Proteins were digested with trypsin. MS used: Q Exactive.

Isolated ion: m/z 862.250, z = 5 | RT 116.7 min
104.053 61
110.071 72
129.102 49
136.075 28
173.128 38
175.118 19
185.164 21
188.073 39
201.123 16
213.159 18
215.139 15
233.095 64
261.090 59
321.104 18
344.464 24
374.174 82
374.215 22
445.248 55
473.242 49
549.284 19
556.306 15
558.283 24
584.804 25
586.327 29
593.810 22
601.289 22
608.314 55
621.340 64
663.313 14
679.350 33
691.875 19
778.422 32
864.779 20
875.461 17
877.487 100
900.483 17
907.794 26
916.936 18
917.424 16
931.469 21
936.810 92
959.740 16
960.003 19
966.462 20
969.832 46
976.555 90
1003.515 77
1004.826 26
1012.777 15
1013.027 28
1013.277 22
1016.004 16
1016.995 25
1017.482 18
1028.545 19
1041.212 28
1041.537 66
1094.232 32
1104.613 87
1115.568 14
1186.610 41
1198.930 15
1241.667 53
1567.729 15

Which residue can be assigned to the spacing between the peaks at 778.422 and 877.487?
A residue mass of 99.068, that of valine (V), matches the observed gap of 99.065.

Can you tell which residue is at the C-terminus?
It is arginine (R).

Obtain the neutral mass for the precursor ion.
The m/z less the proton mass (1.00728), all multiplied by 5, is 4306.214 Da.

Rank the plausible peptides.
MELVLKDAQSALTVSETTFGRDFNEALVHQVVVAYAAGAR (prob. 99%)

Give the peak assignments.
ion	m/z
y1+	175.118
y4+	374.215
y5+	445.248
y6+	608.314
y7+	679.350
y8+	778.422
y9+	877.487
y10+	976.555
y11+	1104.613
y12+	1241.667
y12++	621.340
y24+++	864.779
y25+++	907.794
y26+++	936.810
y27+++	969.832
y28+++	1003.515
y29+++	1041.212
b2+	261.090
b3+	374.174
b4+	473.242
b5+	586.327
b8+	900.483
b9+	1028.545
b10+	1115.568
b11+	1186.610
b11++	593.810
y17-H2O++	875.461
b10-H2O++	549.284
b11-H2O++	584.804
b13-H2O++	691.875
a2+	233.095
internal TV-CO	173.128
internal LV-CO	185.164
internal TV	201.123
internal LV	213.159
internal LT	215.139
imm(M)	104.053
imm(H)	110.071
imm(Y)	136.075

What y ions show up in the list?
y1, y4, y5, y6, y7, y8, y9, y10, y11, y12, y24, y25, y26, y27, y28 and y29.